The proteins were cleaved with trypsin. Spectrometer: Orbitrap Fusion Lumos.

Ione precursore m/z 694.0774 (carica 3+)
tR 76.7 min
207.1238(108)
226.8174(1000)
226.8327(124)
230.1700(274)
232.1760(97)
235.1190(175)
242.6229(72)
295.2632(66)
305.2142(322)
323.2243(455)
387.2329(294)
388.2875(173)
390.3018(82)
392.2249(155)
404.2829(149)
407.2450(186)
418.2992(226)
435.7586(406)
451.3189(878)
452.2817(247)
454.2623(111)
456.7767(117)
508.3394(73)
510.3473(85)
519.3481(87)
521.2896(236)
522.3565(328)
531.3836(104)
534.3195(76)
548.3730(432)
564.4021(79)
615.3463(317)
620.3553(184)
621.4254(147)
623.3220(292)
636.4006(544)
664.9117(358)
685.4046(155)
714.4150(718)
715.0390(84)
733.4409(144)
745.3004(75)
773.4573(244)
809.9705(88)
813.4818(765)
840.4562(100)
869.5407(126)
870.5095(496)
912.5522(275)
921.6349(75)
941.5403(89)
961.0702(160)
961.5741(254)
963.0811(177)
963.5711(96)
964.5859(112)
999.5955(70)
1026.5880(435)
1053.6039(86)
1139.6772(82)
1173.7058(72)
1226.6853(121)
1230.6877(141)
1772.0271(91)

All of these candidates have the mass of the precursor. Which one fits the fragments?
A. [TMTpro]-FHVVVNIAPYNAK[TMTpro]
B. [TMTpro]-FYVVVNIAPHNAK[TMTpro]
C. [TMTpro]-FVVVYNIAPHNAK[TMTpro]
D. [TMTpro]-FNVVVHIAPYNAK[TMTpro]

B; [TMTpro]-FYVVVNIAPHNAK[TMTpro].

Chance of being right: 0.99
Peak labels: 451.3189 is y1+ +K[TMTpro], 522.3565 is y2+ +A, 636.4006 is y3+ +N, 773.4573 is y4+ +H, 387.2329 is y4++, 870.5095 is y5+ +P, 435.7586 is y5++, 941.5403 is y6+ +A, 733.4409 is y11++, 452.2817 is b1+ +[TMTpro]-F, 615.3463 is b2+ +Y, 714.4150 is b3+ +V, 813.4818 is b4+ +V, 912.5522 is b5+ +V, 1026.5880 is b6+ +N, 1139.6772 is b7+ +I, 207.1238 is internal-PH-CO, 235.1190 is internal-PH, 305.2142 is cleaved tag